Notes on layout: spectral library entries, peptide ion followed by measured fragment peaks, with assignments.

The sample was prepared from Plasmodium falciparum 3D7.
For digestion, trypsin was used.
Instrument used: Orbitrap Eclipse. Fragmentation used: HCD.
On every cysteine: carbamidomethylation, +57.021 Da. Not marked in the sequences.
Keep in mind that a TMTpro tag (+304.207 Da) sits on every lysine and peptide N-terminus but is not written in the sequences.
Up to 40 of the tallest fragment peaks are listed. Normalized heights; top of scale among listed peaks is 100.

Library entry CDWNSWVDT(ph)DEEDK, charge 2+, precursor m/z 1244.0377
159.092|10 imm(W)
181.586|22
230.170|39
232.177|12
233.180|21
305.215|54 whole tag
374.237|7
388.162|7 internal-WNS
388.289|28
392.247|6
437.251|9 a1
451.321|80 y1
465.246|31 b1
566.348|25 y2
580.273|100 b2
695.390|14 y3
738.357|17 a3
766.352|20 b3
806.423|12 y4-H2O
824.433|25 y4
852.400|8 a4
880.395|41 b4
939.455|14 y5
940.443|8
949.419|12 b5-H2O
950.419|13 b5-H2O 13C
967.427|30 b5
1022.497|17 y6-H3PO4
1125.511|18 a6
1135.501|10 b6-H2O
1136.496|12 b6-H2O 13C
1137.521|23 y7-H3PO4
1153.508|12 b6
1154.510|13 b6 13C
1195.551|6
1236.589|9 y8-H3PO4
1252.576|7 b7
1253.578|9 b7 13C
1367.606|7 b8
1368.603|11 b8 13C
Conf.: 99%

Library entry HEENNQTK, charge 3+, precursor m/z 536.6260
110.071|14 imm(H)
181.582|10
207.643|37
212.066|6
221.640|38 b1(2+)
226.082|6
230.170|16
233.180|6
241.082|6
272.164|13
286.162|32 b2(2+)
305.214|31 whole tag
331.712|5 y3-H2O(2+)
336.686|11
350.683|40 b3(2+)
388.288|17
398.699|8 b4-H2O(2+)
399.191|7 b4-NH3(2+)
407.704|34 b4(2+)
414.279|30 a1
442.215|9
442.274|100 b1
450.729|6
451.320|88 y1
455.721|8 b5-H2O(2+)
456.214|18 b5-NH3(2+)
464.726|36 b5(2+)
473.239|5
520.242|7 b6-NH3(2+)
534.358|7 y2-H2O
543.322|7 a2
552.368|72 y2
571.316|30 b2
662.416|5 y3-H2O
663.401|20 y3-NH3
672.364|8 a3
680.427|10 y3
700.359|19 b3
814.402|12 b4
928.445|10 b5
Conf.: 99%

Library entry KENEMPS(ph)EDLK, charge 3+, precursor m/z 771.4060
110.071|23
181.581|29
181.588|32
230.170|61
232.177|13
233.180|21
305.215|65 whole tag
388.288|36
404.283|12
451.320|100 y1
461.305|12
490.806|14 b3(2+)
538.354|18
541.330|18
541.830|22
555.327|52 b4(2+)
564.405|47 y2
575.801|13
606.850|19
620.847|38 b5(2+)
679.433|20 y3
690.392|15
698.622|14
739.082|56
745.420|20
754.418|20
808.474|14 y4
826.419|17
877.497|13 y5-H3PO4
905.490|54
974.549|45 y6-H3PO4
1022.053|14
1027.553|29
1030.058|25
1080.554|13
1081.559|18
1084.560|13
1086.567|12
1109.646|26 b4
1241.687|19
Conf.: 99%

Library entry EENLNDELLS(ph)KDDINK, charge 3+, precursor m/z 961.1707
110.071|22
136.076|13
181.583|65
230.170|62
232.177|18
233.180|24
305.214|67 whole tag
388.288|29
406.262|12 a1
418.299|24
419.257|14
434.257|43 b1
451.320|100 y1
489.335|14
563.299|23 b2
565.363|34 y2
588.378|23
618.377|10
677.343|31 b3
678.447|26 y3
717.422|11
790.426|16 b4
793.472|22 y4
832.449|12
840.444|13
846.464|20
907.496|12
908.500|13 y5
922.843|12
928.511|11 p-H3PO4(3+)
928.846|67
934.851|13
959.550|10
1019.496|33 b6
1054.045|14
1148.537|23 b7
1261.622|15 b8
1306.692|17
1312.200|23
1315.707|30
Conf.: 99%

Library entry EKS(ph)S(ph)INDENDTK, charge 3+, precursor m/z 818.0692
110.071|14
181.582|69
181.589|28
230.170|87
232.177|20
233.180|28
305.214|64 whole tag
388.288|40
406.262|16 a1
433.784|18 b2(2+)
434.257|42 b1
451.321|73 y1
468.294|28 b3-H3PO4(2+)
477.299|13
502.805|49
511.811|18
545.350|22
552.368|100 y2
559.347|18
667.395|28 y3
673.882|27
682.887|31
736.908|18
746.745|14
747.078|23
752.749|54
753.083|91
758.751|30
781.439|31 y4
852.940|12
853.439|17
892.469|23 y5-H2O
910.480|39 y5
1025.510|15 y6
1039.545|23
1041.549|16
1047.559|18
1048.056|43
1057.060|13
1139.548|23 y7
Conf.: 99%